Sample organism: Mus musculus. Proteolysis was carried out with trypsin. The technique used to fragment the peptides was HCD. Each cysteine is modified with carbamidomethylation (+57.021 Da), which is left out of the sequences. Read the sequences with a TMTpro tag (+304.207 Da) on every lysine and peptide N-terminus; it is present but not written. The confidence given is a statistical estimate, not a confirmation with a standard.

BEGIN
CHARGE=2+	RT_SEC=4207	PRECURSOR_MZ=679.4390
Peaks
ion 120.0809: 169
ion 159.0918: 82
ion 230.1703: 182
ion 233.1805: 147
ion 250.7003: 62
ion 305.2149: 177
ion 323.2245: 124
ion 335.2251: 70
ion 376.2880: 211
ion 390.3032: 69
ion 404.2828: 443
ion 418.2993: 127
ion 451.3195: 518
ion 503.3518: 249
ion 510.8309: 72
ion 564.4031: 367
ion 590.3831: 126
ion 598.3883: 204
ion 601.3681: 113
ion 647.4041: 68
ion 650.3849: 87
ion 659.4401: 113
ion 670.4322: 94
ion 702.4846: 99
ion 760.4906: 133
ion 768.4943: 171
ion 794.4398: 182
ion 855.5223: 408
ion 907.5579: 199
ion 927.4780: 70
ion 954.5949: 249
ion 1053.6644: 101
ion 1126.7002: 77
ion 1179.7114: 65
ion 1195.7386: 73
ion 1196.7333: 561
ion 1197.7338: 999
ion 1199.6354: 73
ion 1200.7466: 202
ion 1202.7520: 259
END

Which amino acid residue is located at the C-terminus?
K, lysine.

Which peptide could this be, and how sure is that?
#1 VVSGLFK [confident, 99%]

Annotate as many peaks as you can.
451.32 → y1
598.39 → y2
768.49 → y4
855.52 → y5
954.59 → y6
404.28 → b1
503.35 → b2
590.38 → b3
647.40 → b4
760.49 → b5
907.56 → b6
376.29 → a1
670.43 → p-H2O^2+
120.08 → F immonium
305.21 → whole tag